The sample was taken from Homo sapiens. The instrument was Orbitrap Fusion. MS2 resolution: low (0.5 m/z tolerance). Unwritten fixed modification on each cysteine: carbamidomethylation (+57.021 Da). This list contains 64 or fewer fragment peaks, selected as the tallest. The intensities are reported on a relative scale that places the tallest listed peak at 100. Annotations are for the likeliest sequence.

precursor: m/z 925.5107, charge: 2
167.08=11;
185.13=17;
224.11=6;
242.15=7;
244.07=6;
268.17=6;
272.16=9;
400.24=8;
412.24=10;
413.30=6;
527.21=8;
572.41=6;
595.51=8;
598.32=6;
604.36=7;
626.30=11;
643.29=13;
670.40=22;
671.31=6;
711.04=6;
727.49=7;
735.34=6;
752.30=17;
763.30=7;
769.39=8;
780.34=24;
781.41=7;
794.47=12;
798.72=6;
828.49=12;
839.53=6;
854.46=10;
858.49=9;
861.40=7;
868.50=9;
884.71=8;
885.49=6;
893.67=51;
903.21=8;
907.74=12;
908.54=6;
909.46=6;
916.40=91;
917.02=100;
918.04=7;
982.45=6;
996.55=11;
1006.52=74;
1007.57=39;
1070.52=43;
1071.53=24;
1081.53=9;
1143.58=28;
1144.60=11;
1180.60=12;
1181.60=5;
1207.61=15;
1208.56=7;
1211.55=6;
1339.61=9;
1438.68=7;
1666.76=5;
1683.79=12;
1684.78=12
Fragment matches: {"167.08": "y1-H2O", "185.13": "y1", "224.11": "y2-H2O", "242.15": "y2", "412.24": "y4", "670.40": "b5", "671.31": "b5 isotope", "752.30": "b6-NH3", "769.39": "b6", "854.46": "y8", "868.50": "b7", "916.40": "precursor-H2O^2+", "982.45": "y9", "996.55": "b8", "1081.53": "y10", "1180.60": "y11", "1181.60": "y11 isotope", "1211.55": "b10", "1339.61": "b11", "1438.68": "b12", "1683.79": "y15", "1684.78": "y15 isotope"}
Putative peptide: R[Label:13C(6)15N(4)]FVQEVVQSQQVAVGR[Label:13C(6)15N(4)] (confidence 99%)
PTMs: a heavy SILAC label on R1 and a heavy SILAC label on R16
Chemical formula: C67[13C]12H132N18[15N]8O24
Share of listed intensity explained: 32%
Source protein: Rho guanine nucleotide exchange factor 1 (ARHGEF1, Q92888)
Residues: 137-152
Taxon: Homo sapiens
Measured neutral mass: 1849.007 Da
Order taken from the database: F2-E5, S9-Q10, A13-V14